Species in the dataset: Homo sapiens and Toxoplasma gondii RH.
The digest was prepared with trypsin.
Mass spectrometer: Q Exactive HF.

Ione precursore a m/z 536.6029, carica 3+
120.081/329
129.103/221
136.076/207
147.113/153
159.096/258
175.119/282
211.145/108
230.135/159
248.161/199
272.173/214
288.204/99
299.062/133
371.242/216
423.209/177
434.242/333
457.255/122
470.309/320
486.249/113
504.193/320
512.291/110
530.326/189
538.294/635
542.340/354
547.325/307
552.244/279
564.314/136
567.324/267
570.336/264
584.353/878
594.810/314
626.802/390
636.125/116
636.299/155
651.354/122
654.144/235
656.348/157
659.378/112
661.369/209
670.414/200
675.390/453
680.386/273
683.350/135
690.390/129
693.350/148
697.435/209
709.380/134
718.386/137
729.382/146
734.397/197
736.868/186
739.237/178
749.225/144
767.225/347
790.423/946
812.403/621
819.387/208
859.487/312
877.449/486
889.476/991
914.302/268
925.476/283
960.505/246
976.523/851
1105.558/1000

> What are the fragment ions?
ion	m/z
y1	147.11
y2	248.16
y3	434.24
y4	547.33
y7	976.52
y8	1105.56
y9++	626.80
y10++	683.35
y1-H2O	129.10
y9-CH4SO++	594.81

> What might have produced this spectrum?
AGNLM(ox)EWDKLWTK
Probability: 99%
Runners-up: none in contention

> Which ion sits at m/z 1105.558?
You are looking at y8 at m/z 1105.558, which corresponds to the last 8 residues (EWDKLWTK), charge 1+.

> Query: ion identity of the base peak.
Ion y8 is the peak at m/z 1105.558: the last 8 residues (EWDKLWTK), charge 1+.

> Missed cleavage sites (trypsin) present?
Yes, 1; the enzyme did not cut after K9.